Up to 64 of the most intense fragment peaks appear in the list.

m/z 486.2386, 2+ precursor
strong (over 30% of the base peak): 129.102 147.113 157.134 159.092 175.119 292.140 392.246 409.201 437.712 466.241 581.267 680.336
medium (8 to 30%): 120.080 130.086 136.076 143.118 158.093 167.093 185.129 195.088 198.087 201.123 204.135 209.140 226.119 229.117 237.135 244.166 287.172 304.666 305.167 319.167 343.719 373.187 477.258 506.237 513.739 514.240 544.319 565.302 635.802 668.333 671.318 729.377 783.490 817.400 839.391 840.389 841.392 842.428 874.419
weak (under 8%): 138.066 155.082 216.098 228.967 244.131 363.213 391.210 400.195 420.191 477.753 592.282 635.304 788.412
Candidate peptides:
  PGHVDFSGR - very strong, 99%
Calculated monoisotopic mass: 970.4621 Da; Matched intensity: 36%; Cleavages seen: 6 of 8; Observed mass: 970.463 Da; Cleavage: one end was not made by the enzyme
Annotated peaks: immonium F (120.080) | b2 (155.082) | y1-17 (158.093) | y1 (175.119) | b3 (292.140) | a4 (363.213) | b4 (391.210) | y7-18^2 (400.195) | y7^2 (409.201) | y8^2 (437.712) | y4 (466.241) | b5 (506.237) | y5 (581.267) | y6 (680.336) | y7 (817.400) | y8 (874.419)

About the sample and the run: Conditions of this sample: organism: Metallosphaera javensis; material: whole cells; treatment: none (host monoculture). Proteins were proteolysed with trypsin. Instrument and fragmentation method: Orbitrap Exploris 480, HCD.